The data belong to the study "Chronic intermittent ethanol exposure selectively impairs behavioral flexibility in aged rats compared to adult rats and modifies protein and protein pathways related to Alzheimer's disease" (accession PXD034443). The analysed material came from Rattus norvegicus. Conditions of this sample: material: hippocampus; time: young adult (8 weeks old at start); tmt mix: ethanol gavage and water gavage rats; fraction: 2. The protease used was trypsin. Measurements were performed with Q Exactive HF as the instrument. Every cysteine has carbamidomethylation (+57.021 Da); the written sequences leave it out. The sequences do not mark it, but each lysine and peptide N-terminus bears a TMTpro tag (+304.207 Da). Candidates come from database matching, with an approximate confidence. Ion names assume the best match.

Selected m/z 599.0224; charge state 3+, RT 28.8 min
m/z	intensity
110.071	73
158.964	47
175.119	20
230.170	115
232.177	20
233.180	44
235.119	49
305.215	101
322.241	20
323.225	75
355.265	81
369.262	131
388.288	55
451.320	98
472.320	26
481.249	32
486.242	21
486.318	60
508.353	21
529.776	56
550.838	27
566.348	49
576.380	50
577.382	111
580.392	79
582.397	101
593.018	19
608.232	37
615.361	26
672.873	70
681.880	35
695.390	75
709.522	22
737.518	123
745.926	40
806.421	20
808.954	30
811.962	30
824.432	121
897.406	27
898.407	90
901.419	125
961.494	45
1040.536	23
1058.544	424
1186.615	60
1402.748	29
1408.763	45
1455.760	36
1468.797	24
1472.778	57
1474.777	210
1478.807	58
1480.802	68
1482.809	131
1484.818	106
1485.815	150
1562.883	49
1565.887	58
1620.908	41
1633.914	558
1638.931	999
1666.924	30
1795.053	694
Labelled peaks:
451.320,y1 +K
566.348,y2 +D
695.390,y3 +E
824.432,y4 +E
961.494,y5 +H
481.249,y5(2+)
1058.544,y6 +P
529.776,y6(2+)
737.518,b1 +K
369.262,b1(2+)
486.318,b3(2+) +PH
550.838,b4(2+) +E
615.361,b5(2+) +E
672.873,b6(2+) +D
806.421,y4-H2O
1040.536,y6-H2O
709.522,a1
593.018,precursor-H2O(3+)
1795.053,precursor
608.232,internal-PHEED
110.071,immonium H
305.215,whole tag
Interpretation: KPHEEDK - secure, 99%
PTMs: only the fixed ones
Calculated monoisotopic mass: 1794.0457 Da
Mass error: -0.2 ppm
Intensity explained: 37%
Cleavages seen: 6 of 6
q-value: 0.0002
Source protein: Intersectin-1 (Itsn1, Q9WVE9)
Protein positions: 673-679